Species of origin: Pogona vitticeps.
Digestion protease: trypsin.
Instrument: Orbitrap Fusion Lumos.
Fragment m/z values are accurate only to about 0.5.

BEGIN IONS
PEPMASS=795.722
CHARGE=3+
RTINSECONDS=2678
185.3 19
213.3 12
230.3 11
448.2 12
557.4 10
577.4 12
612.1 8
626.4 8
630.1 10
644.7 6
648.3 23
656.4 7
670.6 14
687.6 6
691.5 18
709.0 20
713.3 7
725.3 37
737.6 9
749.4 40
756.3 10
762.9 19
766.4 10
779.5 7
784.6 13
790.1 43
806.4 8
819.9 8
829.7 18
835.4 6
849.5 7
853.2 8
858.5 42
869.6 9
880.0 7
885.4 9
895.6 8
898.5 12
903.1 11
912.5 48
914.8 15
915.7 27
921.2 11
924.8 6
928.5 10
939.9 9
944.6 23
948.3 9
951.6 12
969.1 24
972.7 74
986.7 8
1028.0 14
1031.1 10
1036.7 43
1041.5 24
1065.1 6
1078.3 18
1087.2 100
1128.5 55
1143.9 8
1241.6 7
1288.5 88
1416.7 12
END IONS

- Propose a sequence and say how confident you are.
  * VLTKDLGGNAKC[Carbamidomethyl]SEYTAEIC[Carbamidomethyl]R | 99%

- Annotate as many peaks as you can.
  a(2)+ = 185.3 | b(2)+ = 213.3 | y(3)+ = 448.2 | b(5)+ = 557.4 | y(4)+ = 577.4 | y(10)++ = 644.7 | y(5)+ = 648.3 | b(6)+ = 670.6 | y(18)+++ = 691.5 | y(11)++ = 709.0 | y(19)+++ = 725.3 | b(14)++ = 737.6 | y(6)+ = 749.4 | y(20)+++ = 762.9 | b(8)+ = 784.6 | prec-H2O+++ = 790.1 | y(14)++ = 829.7 | y(15)-H2O++ = 849.5 | y(15)++ = 858.5 | b(16)++ = 869.6 | b(9)+ = 898.5 | y(7)+ = 912.5 | y(16)++ = 914.8 | b(10)-H2O+ = 951.6 | y(17)++ = 972.7 | y(18)++ = 1036.7 | y(8)+ = 1041.5 | y(19)++ = 1087.2 | y(9)+ = 1128.5 | y(20)++ = 1143.9 | y(10)+ = 1288.5 | y(11)+ = 1416.7